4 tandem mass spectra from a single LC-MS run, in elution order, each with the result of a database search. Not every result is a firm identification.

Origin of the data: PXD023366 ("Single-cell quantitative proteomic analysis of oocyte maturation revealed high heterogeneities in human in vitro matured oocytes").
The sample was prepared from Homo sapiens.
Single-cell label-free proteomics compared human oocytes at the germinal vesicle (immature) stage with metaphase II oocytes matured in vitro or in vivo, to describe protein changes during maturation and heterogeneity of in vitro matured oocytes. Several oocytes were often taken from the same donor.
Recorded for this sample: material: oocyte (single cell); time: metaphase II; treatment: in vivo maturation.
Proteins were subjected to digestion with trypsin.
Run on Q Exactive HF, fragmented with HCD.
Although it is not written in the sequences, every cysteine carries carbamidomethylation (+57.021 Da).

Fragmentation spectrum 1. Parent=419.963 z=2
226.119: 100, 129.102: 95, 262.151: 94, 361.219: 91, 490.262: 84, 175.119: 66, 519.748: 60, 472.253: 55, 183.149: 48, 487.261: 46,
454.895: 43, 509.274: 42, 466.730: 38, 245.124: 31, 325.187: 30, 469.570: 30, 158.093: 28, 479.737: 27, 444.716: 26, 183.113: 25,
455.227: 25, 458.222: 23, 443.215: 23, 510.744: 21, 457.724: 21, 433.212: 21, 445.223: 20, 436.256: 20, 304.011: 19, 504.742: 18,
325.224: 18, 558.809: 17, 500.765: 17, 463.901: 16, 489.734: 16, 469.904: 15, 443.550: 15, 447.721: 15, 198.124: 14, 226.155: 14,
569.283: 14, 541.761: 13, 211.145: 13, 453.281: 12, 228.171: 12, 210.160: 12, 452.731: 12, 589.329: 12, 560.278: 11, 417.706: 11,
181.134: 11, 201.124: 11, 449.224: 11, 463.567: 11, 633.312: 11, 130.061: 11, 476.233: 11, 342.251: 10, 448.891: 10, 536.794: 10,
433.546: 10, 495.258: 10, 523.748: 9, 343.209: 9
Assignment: no peptide assigned
Observed mass: 837.911 Da

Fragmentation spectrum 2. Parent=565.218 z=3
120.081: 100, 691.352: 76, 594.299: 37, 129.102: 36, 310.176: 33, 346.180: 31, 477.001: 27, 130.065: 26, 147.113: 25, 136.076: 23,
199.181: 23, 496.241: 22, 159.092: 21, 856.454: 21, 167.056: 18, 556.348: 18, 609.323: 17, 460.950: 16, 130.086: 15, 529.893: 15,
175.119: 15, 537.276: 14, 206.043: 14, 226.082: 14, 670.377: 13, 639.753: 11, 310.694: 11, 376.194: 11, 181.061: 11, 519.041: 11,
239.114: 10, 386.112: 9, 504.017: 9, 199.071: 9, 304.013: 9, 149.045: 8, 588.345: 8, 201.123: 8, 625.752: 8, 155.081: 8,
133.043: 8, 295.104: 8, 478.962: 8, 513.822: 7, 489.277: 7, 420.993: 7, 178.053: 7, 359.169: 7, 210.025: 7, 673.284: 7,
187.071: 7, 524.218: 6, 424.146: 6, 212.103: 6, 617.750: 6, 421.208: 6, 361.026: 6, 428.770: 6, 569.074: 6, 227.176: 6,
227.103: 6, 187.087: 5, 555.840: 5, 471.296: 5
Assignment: none found
Observed mass: 1692.632 Da

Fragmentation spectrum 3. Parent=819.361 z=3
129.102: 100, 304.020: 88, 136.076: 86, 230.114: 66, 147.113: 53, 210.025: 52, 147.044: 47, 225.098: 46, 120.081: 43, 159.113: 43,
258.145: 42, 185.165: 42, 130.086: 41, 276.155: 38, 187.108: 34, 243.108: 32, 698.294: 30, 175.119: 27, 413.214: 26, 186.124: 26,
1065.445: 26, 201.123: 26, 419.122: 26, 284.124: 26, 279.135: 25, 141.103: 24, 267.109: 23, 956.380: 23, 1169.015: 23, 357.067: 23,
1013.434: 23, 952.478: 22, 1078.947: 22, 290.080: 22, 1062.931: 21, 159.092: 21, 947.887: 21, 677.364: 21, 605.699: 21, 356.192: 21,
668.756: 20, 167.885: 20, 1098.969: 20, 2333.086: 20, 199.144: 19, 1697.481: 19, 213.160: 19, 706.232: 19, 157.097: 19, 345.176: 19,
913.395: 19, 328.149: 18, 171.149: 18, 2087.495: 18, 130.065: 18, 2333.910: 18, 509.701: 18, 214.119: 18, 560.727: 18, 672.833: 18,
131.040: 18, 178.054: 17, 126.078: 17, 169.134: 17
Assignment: unidentified
Observed mass: 2455.061 Da

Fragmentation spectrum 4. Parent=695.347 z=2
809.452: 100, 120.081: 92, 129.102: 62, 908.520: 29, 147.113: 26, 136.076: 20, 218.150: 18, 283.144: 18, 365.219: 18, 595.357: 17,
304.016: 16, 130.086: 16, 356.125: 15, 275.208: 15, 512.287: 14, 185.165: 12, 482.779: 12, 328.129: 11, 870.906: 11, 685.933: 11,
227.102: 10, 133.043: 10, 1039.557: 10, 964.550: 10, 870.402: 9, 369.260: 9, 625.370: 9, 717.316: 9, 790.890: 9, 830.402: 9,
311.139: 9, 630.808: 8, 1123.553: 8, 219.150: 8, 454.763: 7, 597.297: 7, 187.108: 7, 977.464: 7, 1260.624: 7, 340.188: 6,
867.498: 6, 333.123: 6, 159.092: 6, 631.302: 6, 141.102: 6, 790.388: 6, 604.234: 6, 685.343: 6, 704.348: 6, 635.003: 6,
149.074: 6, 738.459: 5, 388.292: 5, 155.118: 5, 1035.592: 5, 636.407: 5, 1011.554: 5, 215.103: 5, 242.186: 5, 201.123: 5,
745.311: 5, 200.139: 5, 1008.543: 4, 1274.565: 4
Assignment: not identified
Observed mass: 1388.679 Da